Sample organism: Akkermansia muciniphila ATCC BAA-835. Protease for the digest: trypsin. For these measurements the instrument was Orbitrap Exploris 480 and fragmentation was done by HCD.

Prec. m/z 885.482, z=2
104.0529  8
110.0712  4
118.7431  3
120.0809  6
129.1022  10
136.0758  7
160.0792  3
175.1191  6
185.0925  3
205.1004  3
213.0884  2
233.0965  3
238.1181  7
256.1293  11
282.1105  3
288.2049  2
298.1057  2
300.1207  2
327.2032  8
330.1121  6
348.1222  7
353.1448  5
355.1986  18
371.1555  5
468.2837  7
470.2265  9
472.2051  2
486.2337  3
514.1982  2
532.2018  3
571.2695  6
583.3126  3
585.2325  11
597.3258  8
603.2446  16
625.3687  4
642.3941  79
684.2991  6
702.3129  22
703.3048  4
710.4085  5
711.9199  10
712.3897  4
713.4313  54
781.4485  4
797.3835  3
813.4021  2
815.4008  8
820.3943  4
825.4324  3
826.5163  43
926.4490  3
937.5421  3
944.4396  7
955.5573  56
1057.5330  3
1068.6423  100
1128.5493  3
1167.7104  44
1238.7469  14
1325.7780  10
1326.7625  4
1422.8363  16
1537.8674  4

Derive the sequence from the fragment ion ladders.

The 2+ precursor at m/z 885.482 corresponds to a neutral mass of 1768.949 Da.

In the y series, reading runs from the C-terminus and begins at water plus a proton (19.018):
y1 175.1191: +156.1013 = R
y2 288.2049: +113.0858 = L/I
y(n) 642.3941: +354.1892 = an unassigned stretch
y(n) 713.4313: +71.0372 = A
y(n) 826.5163: +113.0850 = L/I
y(n) 955.5573: +129.0410 = E
y(n) 1068.6423: +113.0850 = L/I
y(n) 1167.7104: +99.0681 = V
y(n) 1238.7469: +71.0365 = A
y(n) 1325.7780: +87.0311 = S
y(n) 1422.8363: +97.0583 = P
y(n) 1537.8674: +115.0311 = D
MH+ exceeds the last y ion by 232.09, corresponding to a mass that would fit M + T

Starting from a proton (1.007), the b series reads from the N-terminus:
b2 233.0965: +232.0892 = a mass that would fit M + T
b3 348.1222: +115.0257 = D
b(n) 603.2446: +255.1224 = an unassigned stretch
b(n) 702.3129: +99.0683 = V
b(n) 815.4008: +113.0879 = L/I
b(n) 944.4396: +129.0388 = E
b(n) 1057.5330: +113.0934 = L/I

Partial sequence: [232.0892]DPSAVLELA[354.1892]LR. Mass does not tell L from I, so L stands for either.

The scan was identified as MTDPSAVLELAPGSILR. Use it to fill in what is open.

232.0892 Da is MT, whose residues add up to 232.088.
354.1892 Da is PGSI, whose residues add up to 354.190.
Peptide mass: 1768.939 Da (calculated).

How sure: confident
Ion assignments: 104.0529: immonium M | 175.1191: y1 | 185.0925: internal PS | 205.1004: a2 | 213.0884: internal DP | 233.0965: b2 | 238.1181: internal PSA-H2O | 256.1293: internal PSA | 282.1105: internal DPS-H2O | 288.2049: y2 | 300.1207: internal DPS | 330.1121: b3-H2O | 348.1222: b3 | 355.1986: internal PSAV | 371.1555: internal DPSA | 468.2837: internal PSAVL | 514.1982: b5-H2O | 585.2325: b6-H2O | 597.3258: internal PSAVLE | 603.2446: b6 | 625.3687: y6-NH3 | 642.3941: y6 | 684.2991: b7-H2O | 702.3129: b7 | 711.9199: y14++ | 713.4313: y7 | 797.3835: b8-H2O | 815.4008: b8 | 826.5163: y8 | 937.5421: y9-H2O | 944.4396: b9 | 955.5573: y9 | 1057.5330: b10 | 1068.6423: y10 | 1167.7104: y11 | 1238.7469: y12 | 1325.7780: y13 | 1422.8363: y14 | 1537.8674: y15